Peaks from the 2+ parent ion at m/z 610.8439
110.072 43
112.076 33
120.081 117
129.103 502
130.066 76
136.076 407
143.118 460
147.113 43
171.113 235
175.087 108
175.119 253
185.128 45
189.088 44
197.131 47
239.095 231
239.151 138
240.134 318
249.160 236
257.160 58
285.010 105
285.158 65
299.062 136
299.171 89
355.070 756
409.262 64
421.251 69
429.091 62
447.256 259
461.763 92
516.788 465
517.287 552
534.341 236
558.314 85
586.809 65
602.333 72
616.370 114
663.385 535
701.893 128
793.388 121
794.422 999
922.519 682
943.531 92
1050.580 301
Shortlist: {"GIQKMEIVFR": "near certain, 99%"}
Elemental formula: C55H93N15O14S; Bonds covered: 6 of 9; Protein match: Probable E3 ubiquitin-protein ligase HERC6 (HERC6, Q8IVU3); Residues: 960-969; Species: Homo sapiens; Observed mass: 1219.673 Da; Residues the ladder does not order: G1-I2, I7-F9
Peak labels: immonium F = 120.08 | a(2) = 143.12 | b(2) = 171.11 | y(1) = 175.12 | internal-QK = 257.16 | b(3) = 299.17 | y(7)++ = 461.76 | y(8)-H2O++ = 516.79 | y(8)-H2O++ M+1 = 517.29 | y(4) = 534.34 | p-NH3++ = 602.33 | y(5) = 663.39 | y(6) = 794.42 | y(7) = 922.52 | y(8) = 1050.58

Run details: The sample comes from Homo sapiens. The protein sample was treated with trypsin for digestion. Peptides were fragmented with HCD.